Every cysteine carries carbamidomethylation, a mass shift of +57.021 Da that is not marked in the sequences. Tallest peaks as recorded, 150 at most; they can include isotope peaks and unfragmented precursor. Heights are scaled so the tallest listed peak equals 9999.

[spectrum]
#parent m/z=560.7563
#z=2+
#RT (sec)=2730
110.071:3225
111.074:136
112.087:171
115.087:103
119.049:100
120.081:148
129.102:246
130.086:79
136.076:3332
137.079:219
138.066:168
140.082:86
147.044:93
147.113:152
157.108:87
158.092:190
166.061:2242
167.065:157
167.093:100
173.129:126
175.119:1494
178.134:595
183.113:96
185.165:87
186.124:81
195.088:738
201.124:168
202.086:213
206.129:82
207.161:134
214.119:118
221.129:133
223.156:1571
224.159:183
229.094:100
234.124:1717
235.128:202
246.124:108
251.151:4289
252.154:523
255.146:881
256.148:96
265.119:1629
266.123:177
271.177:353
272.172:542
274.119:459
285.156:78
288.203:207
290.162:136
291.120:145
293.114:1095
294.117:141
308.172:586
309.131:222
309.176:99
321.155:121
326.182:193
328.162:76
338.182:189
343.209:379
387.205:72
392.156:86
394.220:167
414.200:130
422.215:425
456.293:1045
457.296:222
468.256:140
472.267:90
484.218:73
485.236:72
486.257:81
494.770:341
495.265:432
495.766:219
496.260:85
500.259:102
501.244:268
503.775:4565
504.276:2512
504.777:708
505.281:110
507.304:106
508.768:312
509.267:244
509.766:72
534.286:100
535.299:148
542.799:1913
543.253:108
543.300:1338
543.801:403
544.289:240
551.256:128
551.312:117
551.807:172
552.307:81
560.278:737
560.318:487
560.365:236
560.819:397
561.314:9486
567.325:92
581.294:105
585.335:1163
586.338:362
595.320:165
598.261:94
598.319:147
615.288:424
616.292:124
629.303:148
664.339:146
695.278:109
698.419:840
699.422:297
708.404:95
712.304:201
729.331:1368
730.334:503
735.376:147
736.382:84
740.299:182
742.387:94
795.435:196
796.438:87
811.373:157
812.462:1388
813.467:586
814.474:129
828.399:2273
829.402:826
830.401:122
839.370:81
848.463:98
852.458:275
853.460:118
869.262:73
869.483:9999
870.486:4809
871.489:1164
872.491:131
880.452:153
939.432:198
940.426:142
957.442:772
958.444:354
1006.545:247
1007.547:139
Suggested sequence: YEVNNYYR
Confidence: 99%
Modifications: none
Formula: C51H69N13O16
Explained intensity: 18%
Bond coverage: 7 of 7
Protein: CTP synthase (pyrG, A0A857DP54)
Position in protein: 465-472
Observed mass: 1119.498 Da
Residues the ladder does not order: none
Explained peaks: 112.087 [imm. R-NH3], 136.076 [imm. Y], 137.079 [imm. Y isotope], 157.108 [y1-H2O], 158.092 [y1-NH3], 175.119 [y1], 265.119 [a2], 266.123 [a2 isotope], 293.114 [b2], 294.117 [b2 isotope], 321.155 [y2-NH3], 328.162 [VNN internal], 338.182 [y2], 392.156 [NNY internal], 484.218 [y3-NH3], 501.244 [y3], 598.261 [y4-NH3], 615.288 [y4], 616.292 [y4 isotope], 712.304 [y5-NH3], 729.331 [y5], 730.334 [y5 isotope], 811.373 [y6-NH3], 828.399 [y6], 829.402 [y6 isotope], 830.401 [y6 2nd isotope], 939.432 [y7-H2O], 957.442 [y7], 958.444 [y7 isotope]
Apparently also in the isolation window: LHGNIELAPR (2+), giving 251.151 [b2], 272.172 [y2], 308.172 [b3], 343.209 [y3], 422.215 [b4], 456.293 [y4], 535.299 [b5], 585.335 [y5], 664.339 [b6], 698.419 [y6], 812.462 [y7], 848.463 [b8], 869.483 [y8], 1006.545 [y9]

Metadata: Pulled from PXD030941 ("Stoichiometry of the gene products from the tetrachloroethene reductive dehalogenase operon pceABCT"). The sample is from Dehalobacter restrictus. Digested with trypsin. Precursors were fragmented using HCD; instrument: Orbitrap Exploris 480.